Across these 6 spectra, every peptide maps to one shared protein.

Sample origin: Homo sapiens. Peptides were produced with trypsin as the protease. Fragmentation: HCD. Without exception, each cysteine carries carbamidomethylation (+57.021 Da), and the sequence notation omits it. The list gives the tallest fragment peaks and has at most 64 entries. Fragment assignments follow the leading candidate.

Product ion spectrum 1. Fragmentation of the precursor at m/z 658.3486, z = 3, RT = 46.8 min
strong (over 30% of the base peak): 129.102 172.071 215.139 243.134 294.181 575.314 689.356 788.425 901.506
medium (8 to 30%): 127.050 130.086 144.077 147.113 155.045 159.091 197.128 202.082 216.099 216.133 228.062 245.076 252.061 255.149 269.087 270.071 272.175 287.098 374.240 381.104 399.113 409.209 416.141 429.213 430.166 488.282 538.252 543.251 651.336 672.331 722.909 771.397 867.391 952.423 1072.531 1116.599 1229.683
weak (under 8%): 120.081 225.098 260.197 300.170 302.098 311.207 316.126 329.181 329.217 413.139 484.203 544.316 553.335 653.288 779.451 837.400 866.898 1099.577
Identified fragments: 147.113 [y(1)]; 260.197 [y(2)]; 374.240 [y(3)]; 488.282 [y(4)]; 575.314 [y(5)]; 689.356 [y(6)]; 788.425 [y(7)]; 901.506 [y(8)]; 1116.599 [y(10)]; 1229.683 [y(11)]; 722.909 [y(13)++]; 779.451 [y(14)++]; 172.071 [b(2)]; 287.098 [b(3)]; 416.141 [b(4)]; 1072.531 [b(10)]; 129.102 [y(1)-H2O]; 130.086 [y(1)-NH3]; 672.331 [y(6)-NH3]; 771.397 [y(7)-NH3]; 1099.577 [y(10)-NH3]; 155.045 [b(2)-NH3]; 269.087 [b(3)-H2O]; 270.071 [b(3)-NH3]; 399.113 [b(4)-NH3]; 144.077 [a(2)]; 202.082 [internal-NS]; 215.139 [internal-EI-CO]; 216.099 [internal-SQ]; 216.133 [internal-SK]; 243.134 [internal-EI]; 245.076 [internal-DE]; 302.098 [internal-GDE]; 311.207 [internal-ISK-H2O]; 316.126 [internal-NSN]; 329.181 [internal-LSQ]; 329.217 [internal-ISK]; 430.166 [internal-NSNN]
Interpretation: NGDEISKLSQLVNSNNLK
Certainty: very high, 99%

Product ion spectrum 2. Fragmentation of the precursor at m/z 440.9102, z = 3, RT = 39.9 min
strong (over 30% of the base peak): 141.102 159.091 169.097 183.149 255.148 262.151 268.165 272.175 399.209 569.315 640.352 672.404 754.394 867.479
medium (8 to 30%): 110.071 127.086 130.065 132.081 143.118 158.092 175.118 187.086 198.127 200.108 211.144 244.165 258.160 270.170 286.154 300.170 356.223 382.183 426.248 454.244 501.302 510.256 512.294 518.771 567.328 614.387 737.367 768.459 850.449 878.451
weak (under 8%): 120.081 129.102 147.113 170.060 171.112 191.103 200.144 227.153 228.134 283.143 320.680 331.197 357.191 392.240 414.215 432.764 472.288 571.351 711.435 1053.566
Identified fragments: 175.118 [y(1)]; 262.151 [y(2)]; 399.209 [y(3)]; 200.108 [y(3)++]; 512.294 [y(4)]; 569.315 [y(5)]; 640.352 [y(6)]; 320.680 [y(6)++]; 754.394 [y(7)]; 867.479 [y(8)]; 1053.566 [y(9)]; 169.097 [b(2)]; 268.165 [b(3)]; 454.244 [b(4)]; 567.328 [b(5)]; 158.092 [y(1)-NH3]; 382.183 [y(3)-NH3]; 191.103 [y(3)-H2O++]; 737.367 [y(7)-NH3]; 850.449 [y(8)-NH3]; 518.771 [y(9)-NH3++]; 141.102 [a(2)]; 426.248 [a(4)]; 143.118 [internal-AV-CO]; 171.112 [internal-AV]; 228.134 [internal-LN]; 258.160 [internal-VW-CO]; 272.175 [internal-WL-CO]; 286.154 [internal-VW]; 300.170 [internal-WL]; 357.191 [internal-AVW]; 414.215 [internal-WLN]; 110.071 [imm(H)]; 159.091 [imm(W)]
Interpretation: PAVWLNAGIHSR
Certainty: very high, 99%

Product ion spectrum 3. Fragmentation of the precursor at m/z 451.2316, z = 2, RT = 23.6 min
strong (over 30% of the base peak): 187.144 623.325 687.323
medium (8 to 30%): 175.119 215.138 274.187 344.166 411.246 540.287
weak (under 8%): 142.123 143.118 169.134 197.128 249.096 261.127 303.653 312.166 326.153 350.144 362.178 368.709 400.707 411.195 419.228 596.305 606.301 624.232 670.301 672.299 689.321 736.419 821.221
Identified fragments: 175.119 [y(1)]; 274.187 [y(2)]; 411.246 [y(3)]; 540.287 [y(4)]; 687.323 [y(5)]; 344.166 [y(5)++]; 400.707 [y(6)++]; 215.138 [b(2)]; 362.178 [b(3)]; 623.325 [y(5)-CH4SO]; 670.301 [y(5)-NH3]; 312.166 [y(5)-CH4SO++]; 368.709 [y(6)-CH4SO++]; 197.128 [b(2)-H2O]; 187.144 [a(2)]; 419.228 [p-CH4SO++]; 261.127 [internal-IM(+15.99)]
Interpretation: TIM(+15.99)EHVR
Certainty: very high, 99%

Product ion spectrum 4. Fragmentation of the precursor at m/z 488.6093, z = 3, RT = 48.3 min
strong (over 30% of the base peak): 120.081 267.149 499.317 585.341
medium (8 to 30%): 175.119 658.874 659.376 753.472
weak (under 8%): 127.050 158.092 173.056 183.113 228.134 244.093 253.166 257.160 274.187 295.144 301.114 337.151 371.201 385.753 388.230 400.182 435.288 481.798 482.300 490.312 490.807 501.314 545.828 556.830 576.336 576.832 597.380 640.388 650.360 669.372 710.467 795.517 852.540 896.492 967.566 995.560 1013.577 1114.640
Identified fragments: 175.119 [y(1)]; 274.187 [y(2)]; 388.230 [y(3)]; 501.314 [y(4)]; 385.753 [y(6)++]; 435.288 [y(7)++]; 499.317 [y(8)++]; 556.830 [y(9)++]; 585.341 [y(10)++]; 658.874 [y(11)++]; 295.144 [b(2)]; 158.092 [y(1)-NH3]; 257.160 [y(2)-NH3]; 371.201 [y(3)-NH3]; 640.388 [y(5)-NH3]; 753.472 [y(6)-NH3]; 852.540 [y(7)-NH3]; 490.807 [y(8)-NH3++]; 576.336 [y(10)-H2O++]; 576.832 [y(10)-NH3++]; 650.360 [y(11)-NH3++]; 267.149 [a(2)]; 173.056 [internal-GD]; 228.134 [internal-QV]; 244.093 [internal-DQ]; 301.114 [internal-GDQ]; 400.182 [internal-GDQV]; 120.081 [imm(F)]; 659.376 [y(11)++ isotope]
Interpretation: FFGDQVLRINVR
Certainty: very high, 99%

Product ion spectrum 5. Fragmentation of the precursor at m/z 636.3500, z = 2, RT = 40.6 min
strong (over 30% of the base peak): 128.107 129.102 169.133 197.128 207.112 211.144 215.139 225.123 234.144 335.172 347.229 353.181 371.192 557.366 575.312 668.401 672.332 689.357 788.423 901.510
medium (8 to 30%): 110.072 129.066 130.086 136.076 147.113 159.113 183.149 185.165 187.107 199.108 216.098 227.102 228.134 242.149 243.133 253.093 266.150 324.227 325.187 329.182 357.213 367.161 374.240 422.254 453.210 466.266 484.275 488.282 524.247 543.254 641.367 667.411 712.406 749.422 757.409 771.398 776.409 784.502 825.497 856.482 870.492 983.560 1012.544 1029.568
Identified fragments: 147.113 [y(1)]; 374.240 [y(3)]; 488.282 [y(4)]; 575.312 [y(5)]; 689.357 [y(6)]; 788.423 [y(7)]; 901.510 [y(8)]; 1029.568 [y(9)]; 243.133 [b(2)]; 371.192 [b(3)]; 484.275 [b(4)]; 129.102 [y(1)-H2O]; 130.086 [y(1)-NH3]; 357.213 [y(3)-NH3]; 672.332 [y(6)-NH3]; 771.398 [y(7)-NH3]; 1012.544 [y(9)-NH3]; 225.123 [b(2)-H2O]; 353.181 [b(3)-H2O]; 466.266 [b(4)-H2O]; 128.107 [a(1)]; 215.139 [a(2)]; 216.098 [internal-SQ]; 228.134 [internal-NL]; 242.149 [internal-QL]; 329.182 [internal-SQL]
Interpretation: (+42.01)-LSQLVNSNNLK
Certainty: very high, 99%

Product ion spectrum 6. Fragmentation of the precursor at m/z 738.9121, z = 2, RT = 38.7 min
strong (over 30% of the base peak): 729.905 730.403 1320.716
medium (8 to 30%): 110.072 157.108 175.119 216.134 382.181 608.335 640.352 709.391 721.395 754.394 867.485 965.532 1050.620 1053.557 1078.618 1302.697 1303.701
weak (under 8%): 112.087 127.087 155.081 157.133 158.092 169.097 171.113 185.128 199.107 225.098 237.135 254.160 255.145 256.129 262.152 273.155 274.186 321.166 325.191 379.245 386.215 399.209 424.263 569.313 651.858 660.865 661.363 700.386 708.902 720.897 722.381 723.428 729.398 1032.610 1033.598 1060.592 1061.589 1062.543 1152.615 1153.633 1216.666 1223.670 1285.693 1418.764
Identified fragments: 175.119 [y(1)]; 262.152 [y(2)]; 399.209 [y(3)]; 569.313 [y(5)]; 640.352 [y(6)]; 754.394 [y(7)]; 867.485 [y(8)]; 1053.557 [y(9)]; 1152.615 [y(10)]; 1223.670 [y(11)]; 1320.716 [y(12)]; 660.865 [y(12)++]; 254.160 [b(2)]; 424.263 [b(4)]; 723.428 [b(6)]; 965.532 [b(9)]; 1078.618 [b(10)]; 608.335 [b(11)++]; 1302.697 [b(12)]; 651.858 [b(12)++]; 157.108 [y(1)-H2O]; 158.092 [y(1)-NH3]; 382.181 [y(3)-NH3]; 1303.701 [y(12)-NH3]; 237.135 [b(2)-NH3]; 1060.592 [b(10)-H2O]; 1061.589 [b(10)-NH3]; 1285.693 [b(12)-NH3]; 1050.620 [a(10)]; 729.905 [p-H2O++]; 730.403 [p-NH3++]; 169.097 [internal-PA]; 171.113 [internal-AV]; 225.098 [internal-HS]; 110.072 [imm(H)]; 112.087 [imm(R-NH3)]; 661.363 [y(12)++ isotope]
Interpretation: RPAVWLNAGIHSR
Certainty: very high, 99%

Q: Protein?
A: Carboxypeptidase A4 (CPA4, Q9UI42).

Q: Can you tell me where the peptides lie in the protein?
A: FFGDQVLRINVR (21-32), NGDEISKLSQLVNSNNLK (33-50), LSQLVNSNNLK (40-50), RPAVWLNAGIHSR (171-183), PAVWLNAGIHSR (172-183), TIMEHVR (411-417).

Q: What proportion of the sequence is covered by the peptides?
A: 50 of its 421 residues (12%).